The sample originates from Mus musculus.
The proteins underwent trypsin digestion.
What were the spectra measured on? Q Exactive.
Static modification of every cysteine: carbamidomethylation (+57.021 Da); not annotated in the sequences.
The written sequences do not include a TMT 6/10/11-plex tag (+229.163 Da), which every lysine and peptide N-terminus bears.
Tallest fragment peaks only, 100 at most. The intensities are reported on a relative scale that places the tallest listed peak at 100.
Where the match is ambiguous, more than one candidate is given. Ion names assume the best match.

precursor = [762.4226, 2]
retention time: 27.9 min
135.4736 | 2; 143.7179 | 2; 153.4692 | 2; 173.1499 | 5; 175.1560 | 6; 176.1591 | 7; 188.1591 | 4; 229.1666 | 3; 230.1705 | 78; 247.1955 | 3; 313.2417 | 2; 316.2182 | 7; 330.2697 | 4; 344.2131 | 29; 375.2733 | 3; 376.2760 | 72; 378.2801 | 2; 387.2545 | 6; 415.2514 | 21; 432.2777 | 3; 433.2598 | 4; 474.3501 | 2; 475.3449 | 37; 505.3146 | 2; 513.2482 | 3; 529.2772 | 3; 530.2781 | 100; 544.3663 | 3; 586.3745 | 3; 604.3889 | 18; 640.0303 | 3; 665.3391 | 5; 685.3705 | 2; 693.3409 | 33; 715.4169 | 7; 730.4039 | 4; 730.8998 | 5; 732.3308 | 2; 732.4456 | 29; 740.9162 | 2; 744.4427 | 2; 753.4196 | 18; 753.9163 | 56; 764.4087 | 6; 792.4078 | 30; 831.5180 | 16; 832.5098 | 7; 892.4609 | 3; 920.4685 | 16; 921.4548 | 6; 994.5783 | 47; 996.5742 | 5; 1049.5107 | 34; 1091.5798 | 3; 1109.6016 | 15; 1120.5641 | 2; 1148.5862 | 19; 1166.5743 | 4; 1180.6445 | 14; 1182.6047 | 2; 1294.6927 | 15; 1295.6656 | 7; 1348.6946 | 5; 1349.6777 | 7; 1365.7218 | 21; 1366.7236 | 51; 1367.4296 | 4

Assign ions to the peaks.
376.2760 y1, 475.3449 y2, 604.3889 y3, 732.4456 y4, 831.5180 y5, 994.5783 y6, 1109.6016 y7, 1180.6445 y8, 344.2131 b1, 415.2514 b2, 530.2781 b3, 693.3409 b4, 792.4078 b5, 920.4685 b6, 1049.5107 b7, 1148.5862 b8, 586.3745 y3-H2O, 715.4169 y4-NH3, 513.2482 b3-NH3, 316.2182 a1, 387.2545 a2, 753.4196 p-H2O(2+), 753.9163 p-NH3(2+), 230.1705 whole tag

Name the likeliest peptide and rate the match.
NADYVQEVK (99%)